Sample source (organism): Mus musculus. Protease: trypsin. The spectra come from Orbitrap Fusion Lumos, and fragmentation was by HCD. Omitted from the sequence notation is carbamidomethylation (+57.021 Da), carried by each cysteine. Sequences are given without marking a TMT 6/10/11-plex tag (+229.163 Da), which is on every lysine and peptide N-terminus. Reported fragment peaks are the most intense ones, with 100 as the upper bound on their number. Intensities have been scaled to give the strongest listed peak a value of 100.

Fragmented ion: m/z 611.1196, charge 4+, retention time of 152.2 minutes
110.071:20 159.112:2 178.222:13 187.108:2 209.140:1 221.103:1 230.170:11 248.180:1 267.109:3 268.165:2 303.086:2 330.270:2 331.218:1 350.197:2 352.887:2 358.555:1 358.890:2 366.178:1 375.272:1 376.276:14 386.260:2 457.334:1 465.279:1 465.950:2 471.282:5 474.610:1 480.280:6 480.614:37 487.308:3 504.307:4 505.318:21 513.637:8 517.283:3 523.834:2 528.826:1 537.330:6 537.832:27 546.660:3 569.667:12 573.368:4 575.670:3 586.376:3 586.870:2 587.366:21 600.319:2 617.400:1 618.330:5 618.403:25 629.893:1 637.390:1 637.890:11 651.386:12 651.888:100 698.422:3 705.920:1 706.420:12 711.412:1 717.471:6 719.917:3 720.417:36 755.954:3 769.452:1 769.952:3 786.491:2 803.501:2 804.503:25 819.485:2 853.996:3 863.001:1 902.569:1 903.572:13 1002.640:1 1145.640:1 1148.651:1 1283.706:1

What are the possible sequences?
1. TGETVKVEHVVSVLEK | 99%

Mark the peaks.
376.276 [y1 +K], 505.318 [y2 +E], 618.403 [y3 +L], 717.471 [y4 +V], 804.503 [y5 +S], 903.572 [y6 +V], 1002.640 [y7 +V], 331.218 [b1 +T], 517.283 [b3 +GE], 618.330 [b4 +T], 537.832 [b6 2+ +VK], 587.366 [b7 2+ +V], 651.888 [b8 2+ +E], 720.417 [b9 2+ +H], 480.614 [b9 3+], 769.952 [b10 2+ +V], 513.637 [b10 3+], 819.485 [b11 2+ +V], 546.660 [b11 3+], 863.001 [b12 2+ +S], 575.670 [b12 3+], 487.308 [y2-H2O], 786.491 [y5-H2O], 600.319 [b4-H2O], 528.826 [b6-H2O 2+], 711.412 [b9-H2O 2+], 853.996 [b12-H2O 2+], 159.112 [int. VS-CO], 187.108 [int. VS], 267.109 [int. EH], 366.178 [int. VEH], 457.334 [int. VK], 586.376 [int. KVE], 110.071 [immonium H], 230.170 [intact tag]

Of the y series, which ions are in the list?
y1, y2, y3, y4, y5, y6 and y7.

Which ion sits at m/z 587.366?
The peak at m/z 587.366 is assigned to b7 2+, which represents the first 7 residues (TGETVKV), charge 2+.